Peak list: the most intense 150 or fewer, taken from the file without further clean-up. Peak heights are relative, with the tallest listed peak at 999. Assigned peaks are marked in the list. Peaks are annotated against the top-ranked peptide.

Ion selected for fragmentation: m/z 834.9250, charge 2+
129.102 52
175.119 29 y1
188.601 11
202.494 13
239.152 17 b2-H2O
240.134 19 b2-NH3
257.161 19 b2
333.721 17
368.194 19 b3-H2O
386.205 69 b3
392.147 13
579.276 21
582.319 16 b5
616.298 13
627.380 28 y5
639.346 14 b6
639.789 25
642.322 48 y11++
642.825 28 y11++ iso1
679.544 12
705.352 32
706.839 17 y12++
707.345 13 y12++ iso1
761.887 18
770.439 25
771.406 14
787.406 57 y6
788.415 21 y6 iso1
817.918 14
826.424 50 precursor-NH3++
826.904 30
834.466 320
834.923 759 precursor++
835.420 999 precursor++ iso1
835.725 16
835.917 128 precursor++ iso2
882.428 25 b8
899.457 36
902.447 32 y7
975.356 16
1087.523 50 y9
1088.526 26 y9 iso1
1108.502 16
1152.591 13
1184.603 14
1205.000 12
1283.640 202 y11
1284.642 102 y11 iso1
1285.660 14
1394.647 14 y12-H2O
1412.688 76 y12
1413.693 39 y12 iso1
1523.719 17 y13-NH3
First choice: KQEPVGQDC[Carbamidomethyl]PELLR
Reliability: firm, 99%
Modifications: carbamidomethylation on C9
Formula: C70H117N21O24S
Mass error: +3.2 ppm
Explained intensity: 79%
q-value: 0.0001
Protein's organism: Mus musculus
Neutral mass: 1667.835 Da
Stretches of unproven order: K1-Q2, P4-V5, P10-L13

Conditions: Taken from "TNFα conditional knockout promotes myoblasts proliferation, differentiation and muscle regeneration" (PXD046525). Taxonomy: Mus musculus. Digestion enzyme: trypsin. Setup: Orbitrap Exploris 480, HCD.